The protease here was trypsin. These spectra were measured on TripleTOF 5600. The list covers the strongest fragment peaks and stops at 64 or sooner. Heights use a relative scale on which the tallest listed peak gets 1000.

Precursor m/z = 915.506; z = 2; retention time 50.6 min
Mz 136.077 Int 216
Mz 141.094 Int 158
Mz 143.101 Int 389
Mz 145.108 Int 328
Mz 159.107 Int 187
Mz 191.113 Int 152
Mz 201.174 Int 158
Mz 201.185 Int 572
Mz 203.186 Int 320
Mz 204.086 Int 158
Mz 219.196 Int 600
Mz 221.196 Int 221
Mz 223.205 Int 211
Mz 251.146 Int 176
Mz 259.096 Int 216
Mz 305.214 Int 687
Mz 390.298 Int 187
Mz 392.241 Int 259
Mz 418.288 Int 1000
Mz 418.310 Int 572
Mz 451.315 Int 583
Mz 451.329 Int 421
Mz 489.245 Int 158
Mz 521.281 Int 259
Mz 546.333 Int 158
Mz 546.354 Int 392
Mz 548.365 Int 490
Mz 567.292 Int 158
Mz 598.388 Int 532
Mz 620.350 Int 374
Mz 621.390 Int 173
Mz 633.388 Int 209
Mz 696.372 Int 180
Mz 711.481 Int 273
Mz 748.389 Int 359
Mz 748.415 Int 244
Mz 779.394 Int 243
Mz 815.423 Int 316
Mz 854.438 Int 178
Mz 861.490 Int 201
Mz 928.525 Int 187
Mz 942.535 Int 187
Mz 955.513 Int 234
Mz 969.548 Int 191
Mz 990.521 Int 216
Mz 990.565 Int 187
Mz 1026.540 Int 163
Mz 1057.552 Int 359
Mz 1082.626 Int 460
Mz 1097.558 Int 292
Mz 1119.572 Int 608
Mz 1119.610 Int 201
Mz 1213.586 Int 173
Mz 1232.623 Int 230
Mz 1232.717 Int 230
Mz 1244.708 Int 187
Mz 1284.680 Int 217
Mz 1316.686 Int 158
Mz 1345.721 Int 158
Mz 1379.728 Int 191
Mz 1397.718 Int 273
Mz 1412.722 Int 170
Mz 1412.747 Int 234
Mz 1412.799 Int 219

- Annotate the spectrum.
  390.298 → a1
418.288 → b1
451.315 → y1
546.354 → b2
598.388 → y2
633.388 → b3
711.481 → y3
748.415 → b4
861.490 → b5
969.548 → y5
990.521 → b6
1082.626 → y6
1119.572 → b7
1284.680 → y8
1379.728 → b9
1412.747 → y9

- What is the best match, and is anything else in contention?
  1. [+304.2054]-IQSDLEELFK[+304.2054] | very high

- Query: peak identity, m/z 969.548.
  Identity of m/z 969.548: y5 - the last 5 residues (EELFK), charge 1+.

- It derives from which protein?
  Uncharacterized protein (Ahy_A08g037763, A0A445BRQ3), residues 751 to 760 (not unique: other genes encoding it, 1).

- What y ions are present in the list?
  y1, y2, y3, y5, y6, y8 and y9.